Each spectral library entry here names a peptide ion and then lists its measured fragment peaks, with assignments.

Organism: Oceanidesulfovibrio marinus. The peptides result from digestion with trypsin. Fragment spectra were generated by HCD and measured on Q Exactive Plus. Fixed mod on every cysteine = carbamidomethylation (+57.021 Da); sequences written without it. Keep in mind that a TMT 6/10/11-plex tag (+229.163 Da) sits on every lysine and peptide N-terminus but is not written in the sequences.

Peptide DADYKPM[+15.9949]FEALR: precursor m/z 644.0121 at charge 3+
622.677[100] p-CH4SO+++
531.261[13] b3+
175.119[13] y1+
668.385[9] y9-CH4SO++
526.295[9] b5++
230.170[9] cleaved tag
854.951[7]
622.343[6]
376.275[6]
700.383[4] y9++
359.240[4] y3+
760.514[3]
662.869[3]
754.396[3]
886.947[3]
854.451[3]
639.001[3]
789.913[3]
248.181[3]
345.197[3] b1+
413.249[3]
815.442[3] y7-CH4SO+
110.072[3]
659.466[2]
200.049[2]
761.414[2]
797.411[2]
412.128[2]
846.452[2]
512.300[2]
255.097[2]
666.329[2]
301.243[2]
660.890[2]
821.913[2] b10++
638.006[2] p-H2O+++
787.405[2]
818.931[2]
430.138[2]
489.359[2]
158.092[2] y1-NH3+
472.271[2]
786.393[2] b9++
368.181[1]
136.076[1] Y immonium
273.212[1]
902.447[1]
120.081[1] F immonium
271.176[1] y2-NH3+
593.997[1]
340.187[1]
878.453[1] b11++
592.347[1]
183.149[1]
739.385[1]
886.444[1]
635.856[1]
169.133[1]
490.318[1]
329.091[1]
425.225[1]
771.493[1]
399.208[1]
386.220[1]
Estimated confidence: 0.99

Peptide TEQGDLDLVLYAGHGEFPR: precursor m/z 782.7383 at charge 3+
988.478[100] b7+
1033.485[61] y9+
1101.562[52] b8+
799.384[50] y7+
870.422[49] y8+
1146.569[42] y10+
760.367[40] b5+
136.076[31] Y immonium
1200.631[29] b9+
605.304[28] y5+
494.743[24]
371.685[22] y6++
551.285[22]
229.118[22] int. DL
517.246[21] y9++
600.819[19]
742.362[18] y6+
110.072[18] H immonium
636.330[17]
573.788[16] y10++
419.240[16] y3+
435.714[15] y8++
437.229[14]
588.319[13] b3+
272.171[13] y2+
230.170[12] cleaved tag
460.260[11] b2+
1313.714[11] b10+
1245.637[11] y11+
400.196[10] y7++
380.687[9]
175.119[8] y1+
367.229[7]
401.166[7] int. GDLD
382.677[7]
572.324[7]
376.275[7]
873.454[6] b6+
249.159[6] int. LY-CO
248.181[6]
213.160[6] int. LV
185.165[6] int. LV-CO
277.155[6] int. LY
754.465[6]
195.087[6] int. GH
645.341[5] b4+
755.401[5]
255.145[5] y2-NH3+
623.322[5] y11++
201.123[5] int. DL-CO
485.738[5]
548.284[4] y4+
167.093[4] int. GH-CO
777.064[4] p-NH3+++
529.224[4]
344.145[4] int. DLD
294.662[4]
653.349[4]
359.213[3]
120.081[3] F immonium
754.395[3]
987.479[3]
750.412[3]
669.376[3]
Estimated confidence: 0.99